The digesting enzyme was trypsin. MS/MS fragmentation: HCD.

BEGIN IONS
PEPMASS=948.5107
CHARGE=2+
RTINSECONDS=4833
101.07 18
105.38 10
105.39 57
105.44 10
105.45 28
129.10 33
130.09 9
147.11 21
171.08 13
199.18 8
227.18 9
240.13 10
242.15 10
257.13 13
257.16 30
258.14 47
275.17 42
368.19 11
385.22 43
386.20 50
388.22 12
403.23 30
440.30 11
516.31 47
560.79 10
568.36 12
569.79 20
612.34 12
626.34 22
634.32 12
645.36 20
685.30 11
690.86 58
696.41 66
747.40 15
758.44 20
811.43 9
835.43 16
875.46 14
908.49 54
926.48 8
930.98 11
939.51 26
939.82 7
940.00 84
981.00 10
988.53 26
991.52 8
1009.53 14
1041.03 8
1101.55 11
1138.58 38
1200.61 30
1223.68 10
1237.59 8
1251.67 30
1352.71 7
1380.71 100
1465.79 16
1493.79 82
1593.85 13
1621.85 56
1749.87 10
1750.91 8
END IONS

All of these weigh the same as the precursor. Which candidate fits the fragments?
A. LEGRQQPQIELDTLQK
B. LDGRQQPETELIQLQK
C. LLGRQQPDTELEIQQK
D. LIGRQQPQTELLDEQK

Choice C, LLGRQQPDTELEIQQK. Tally of matched b and y ions: 5 for A, 9 for B, 25 for C and 11 for D.

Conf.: very strong, 99%
Assignments: [(1380.71, "b12"), (940.00, "precursor-NH3 2+"), (1493.79, "b13"), (696.41, "b6"), (690.86, "b12 2+"), (1621.85, "b14"), (908.49, "b8"), (386.20, "y3-NH3"), (258.14, "y2-NH3"), (516.31, "y4"), (385.22, "y3-H2O"), (275.17, "y2"), (1138.58, "b10"), (129.10, "y1-H2O"), (257.16, "y2-H2O"), (1200.61, "y10"), (1251.67, "b11"), (403.23, "y3"), (988.53, "y8"), (939.51, "precursor-H2O 2+"), (626.34, "b11 2+"), (147.11, "y1"), (645.36, "y5"), (569.79, "b10 2+"), (758.44, "y6"), (101.07, "imm Q"), (1465.79, "a13"), (835.43, "y14 2+"), (747.40, "b13 2+"), (875.46, "b15 2+"), (257.13, "internal QQ"), (1593.85, "a14"), (568.36, "b5"), (685.30, "internal PDTELE"), (440.30, "b4"), (560.79, "b10-H2O 2+"), (1223.68, "a11"), (242.15, "internal IQ"), (811.43, "b14 2+"), (227.18, "b2"), (130.09, "y1-NH3"), (991.52, "b9-H2O"), (199.18, "a2"), (1352.71, "a12")]